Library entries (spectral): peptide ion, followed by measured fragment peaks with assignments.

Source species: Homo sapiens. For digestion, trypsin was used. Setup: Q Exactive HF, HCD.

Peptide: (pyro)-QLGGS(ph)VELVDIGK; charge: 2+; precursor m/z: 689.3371
mz 112.0511 abund 23; mz 136.0621 abund 33; mz 141.1025 abund 13; mz 147.1131 abund 15 y(1); mz 147.5656 abund 9; mz 152.0571 abund 18;
mz 197.1290 abund 16 a(2); mz 200.7200 abund 7; mz 204.1346 abund 86 y(2); mz 225.1239 abund 13 b(2); mz 232.4517 abund 8; mz 241.6171 abund 8;
mz 242.1496 abund 9; mz 255.1455 abund 24; mz 282.1450 abund 11 b(3); mz 283.1403 abund 14; mz 302.8593 abund 34; mz 302.8704 abund 29;
mz 304.1397 abund 10; mz 304.8547 abund 8; mz 311.1722 abund 14 a(4); mz 315.7244 abund 8; mz 317.2188 abund 44 y(3); mz 338.7464 abund 10;
mz 339.1675 abund 19 b(4); mz 380.2168 abund 9; mz 385.3247 abund 8; mz 408.1882 abund 60 b(5)-H3PO4; mz 424.2288 abund 10; mz 424.2506 abund 9;
mz 432.2461 abund 71 y(4); mz 442.3844 abund 8; mz 444.7148 abund 10; mz 470.8388 abund 8; mz 471.2686 abund 18 y(9)-H3PO4++; mz 479.2619 abund 68;
mz 499.7798 abund 26 y(10)-H3PO4++; mz 505.7532 abund 8; mz 507.2572 abund 52 b(6)-H3PO4; mz 528.2919 abund 16 y(11)-H3PO4++; mz 531.3146 abund 37 y(5); mz 636.3000 abund 74 b(7)-H3PO4;
mz 640.3492 abund 25 prec-H3PO4++; mz 644.3989 abund 50 y(6); mz 680.3392 abund 9 prec-H2O++; mz 734.2784 abund 18 b(7); mz 742.0602 abund 9; mz 749.3835 abund 24 b(8)-H3PO4;
mz 755.4316 abund 16 y(7)-H2O; mz 773.4420 abund 100 y(7); mz 835.3882 abund 8; mz 848.4528 abund 12 b(9)-H3PO4; mz 872.5117 abund 12 y(8); mz 957.3043 abund 9;
mz 973.4891 abund 9; mz 1013.4889 abund 8; mz 1055.5718 abund 11 y(11)-H3PO4; mz 1137.7015 abund 11; mz 1230.6564 abund 18; mz 1230.8733 abund 8
Match confidence: almost certain, 99%